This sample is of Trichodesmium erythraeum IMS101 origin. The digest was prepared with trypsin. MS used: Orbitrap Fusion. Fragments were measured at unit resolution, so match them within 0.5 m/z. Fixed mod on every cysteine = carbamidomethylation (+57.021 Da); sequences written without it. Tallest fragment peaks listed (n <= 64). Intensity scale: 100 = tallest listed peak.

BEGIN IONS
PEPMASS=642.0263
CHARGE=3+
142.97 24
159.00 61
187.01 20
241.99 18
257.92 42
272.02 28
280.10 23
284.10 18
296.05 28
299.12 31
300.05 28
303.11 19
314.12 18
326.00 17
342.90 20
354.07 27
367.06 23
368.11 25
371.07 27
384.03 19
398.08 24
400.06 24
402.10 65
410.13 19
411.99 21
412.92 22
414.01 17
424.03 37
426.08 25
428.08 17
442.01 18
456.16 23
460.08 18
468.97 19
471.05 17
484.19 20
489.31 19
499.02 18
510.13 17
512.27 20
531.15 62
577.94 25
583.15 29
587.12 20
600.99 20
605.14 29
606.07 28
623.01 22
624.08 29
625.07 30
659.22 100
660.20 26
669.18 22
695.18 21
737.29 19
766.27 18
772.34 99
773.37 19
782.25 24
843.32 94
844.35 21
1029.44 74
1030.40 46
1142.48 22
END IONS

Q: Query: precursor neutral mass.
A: In daltons, 1923.057, from (m/z − 1.00728) × 3.

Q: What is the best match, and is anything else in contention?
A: AAEVLNALIWAIQEVGAR
ID confidence: secure, 99%

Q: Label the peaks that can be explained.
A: 142.97 = b2, 159.00 = immonium W, 272.02 = b3, 303.11 = y3, 371.07 = b4, 402.10 = y4, 456.16 = a5, 484.19 = b5, 531.15 = y5, 659.22 = y6, 660.20 = y6 M+1, 669.18 = b7, 772.34 = y7, 773.37 = y7 M+1, 782.25 = b8, 843.32 = y8, 844.35 = y8 M+1, 1029.44 = y9, 1030.40 = y9 M+1, 1142.48 = y10

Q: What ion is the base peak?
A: The ion y6 gives the peak at m/z 659.22; it corresponds to the last 6 residues (QEVGAR), charge 1+.